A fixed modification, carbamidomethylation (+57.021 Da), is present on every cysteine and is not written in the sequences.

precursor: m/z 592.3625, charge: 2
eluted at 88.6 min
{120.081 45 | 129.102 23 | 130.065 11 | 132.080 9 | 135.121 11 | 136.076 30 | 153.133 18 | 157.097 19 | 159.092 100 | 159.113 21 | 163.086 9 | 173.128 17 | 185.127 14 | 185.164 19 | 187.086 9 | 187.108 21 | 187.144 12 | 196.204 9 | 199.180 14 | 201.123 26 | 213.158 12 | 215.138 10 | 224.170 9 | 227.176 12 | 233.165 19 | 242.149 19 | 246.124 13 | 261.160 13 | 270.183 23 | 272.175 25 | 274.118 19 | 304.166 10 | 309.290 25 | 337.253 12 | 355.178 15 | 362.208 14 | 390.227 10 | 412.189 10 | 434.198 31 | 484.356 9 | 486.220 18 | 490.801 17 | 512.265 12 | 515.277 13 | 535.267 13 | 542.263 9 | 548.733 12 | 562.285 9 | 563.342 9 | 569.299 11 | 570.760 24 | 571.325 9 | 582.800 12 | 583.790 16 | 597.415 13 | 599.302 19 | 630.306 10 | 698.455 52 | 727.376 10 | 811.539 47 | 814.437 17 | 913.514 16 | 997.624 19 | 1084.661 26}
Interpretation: VSWITFLLAK[+6.0201] (0.99)
Modifications: a heavy SILAC label on K10
Bond coverage: 8 of 9
From protein: Retinoblastoma-associated protein (RB1, P06400)
Location: 193-202
Observed mass: 1182.710 Da
Order taken from the database: F6-L7
Fragment matches: 120.081 [imm F], 135.121 [y1-H2O], 153.133 [y1], 159.092 [imm W], 159.113 [a2], 187.108 [b2], 224.170 [y2], 337.253 [y3], 355.178 [b3-H2O], 362.208 [internal ITF], 490.801 [y8-NH3++], 569.299 [b5-H2O], 597.415 [y5], 698.455 [y6], 811.539 [y7], 997.624 [y8], 1084.661 [y9]

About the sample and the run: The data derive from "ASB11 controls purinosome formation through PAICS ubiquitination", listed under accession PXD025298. The origin of the sample is Homo sapiens. The sample: material: kidney cells; treatment: proteasome inhibitor MG132; dose: 1 mM; time: 16 hours; medium: SILAC DMEM with 10% dialyzed fetal bovine serum; extract: K-ε-GG ubiquitin remnant peptide enrichment; method: SILAC (heavy Arg10/Lys6 vs light), Orbitrap Elite; silac mix: ASB11 overexpression (heavy) vs empty vector (light). Digest: trypsin. Acquired with HCD fragmentation.